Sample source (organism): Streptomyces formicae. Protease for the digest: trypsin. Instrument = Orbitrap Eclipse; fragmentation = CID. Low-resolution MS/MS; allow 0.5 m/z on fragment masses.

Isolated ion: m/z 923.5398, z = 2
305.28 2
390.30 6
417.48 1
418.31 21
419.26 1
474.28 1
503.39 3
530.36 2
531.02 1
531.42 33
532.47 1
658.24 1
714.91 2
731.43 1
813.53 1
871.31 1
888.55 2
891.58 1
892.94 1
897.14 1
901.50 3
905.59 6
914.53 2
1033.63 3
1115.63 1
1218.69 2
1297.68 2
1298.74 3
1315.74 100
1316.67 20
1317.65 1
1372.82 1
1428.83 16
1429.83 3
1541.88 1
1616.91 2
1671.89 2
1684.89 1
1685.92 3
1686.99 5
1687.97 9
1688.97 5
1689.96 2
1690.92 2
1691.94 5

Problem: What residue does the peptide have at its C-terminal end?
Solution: Arginine, R.

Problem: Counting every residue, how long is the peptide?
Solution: Peptide length = 15 residues.

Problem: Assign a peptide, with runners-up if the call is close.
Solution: [+304.2071]-LIPGQQSSGTVTVVR (0.99)

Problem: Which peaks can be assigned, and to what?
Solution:
1315.74	y13
531.42	b2
418.31	b1
1316.67	y13 M+1
1428.83	y14
905.59	y9
390.30	a1
503.39	a2
1298.74	y13-NH3
1429.83	y14 M+1
1033.63	y10
1218.69	y12
1297.68	y13-H2O
813.53	b5
1372.82	b11
532.47	b2 M+1
419.26	b1 M+1

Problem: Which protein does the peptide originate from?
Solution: Lipoprotein (KY5_6138, A0A291QI16), residues 120 to 134.